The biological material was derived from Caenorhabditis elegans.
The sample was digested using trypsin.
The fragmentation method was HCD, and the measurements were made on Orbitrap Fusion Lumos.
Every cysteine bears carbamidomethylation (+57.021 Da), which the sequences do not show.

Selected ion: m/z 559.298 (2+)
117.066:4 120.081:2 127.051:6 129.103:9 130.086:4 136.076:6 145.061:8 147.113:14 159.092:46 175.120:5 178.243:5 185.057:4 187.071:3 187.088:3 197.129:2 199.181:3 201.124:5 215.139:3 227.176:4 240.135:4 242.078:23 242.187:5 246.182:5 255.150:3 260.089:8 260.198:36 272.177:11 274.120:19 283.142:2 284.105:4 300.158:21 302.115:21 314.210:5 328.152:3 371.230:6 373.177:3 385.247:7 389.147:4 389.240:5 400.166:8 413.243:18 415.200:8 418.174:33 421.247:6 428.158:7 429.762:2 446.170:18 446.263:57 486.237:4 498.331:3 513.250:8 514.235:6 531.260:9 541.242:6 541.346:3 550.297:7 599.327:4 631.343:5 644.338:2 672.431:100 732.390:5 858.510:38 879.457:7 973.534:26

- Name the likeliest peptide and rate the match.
  GSDWILGELK
Assignment confidence: 0.99

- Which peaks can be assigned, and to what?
  117.066 (a2); 127.051 (b2-18); 129.103 (y1-18); 130.086 (y1-17); 145.061 (b2); 147.113 (y1); 159.092 (imm. W); 187.071 (GE internal); 199.181 (IL-28 internal); 227.176 (IL internal); 242.078 (b3-18); 242.187 (y2-18); 260.089 (b3); 260.198 (y2); 274.120 (DW-28 internal); 300.158 (LGE internal); 302.115 (DW internal); 371.230 (y3-18); 389.147 (SDW internal); 389.240 (y3); 413.243 (ILGE internal); 415.200 (DWI internal); 418.174 (a4); 421.247 (y7-17^2); 428.158 (b4-18); 429.762 (y7^2); 446.170 (b4); 446.263 (y4); 541.242 (b5-18); 550.297 (prec-18^2); 672.431 (y6); 858.510 (y7); 973.534 (y8)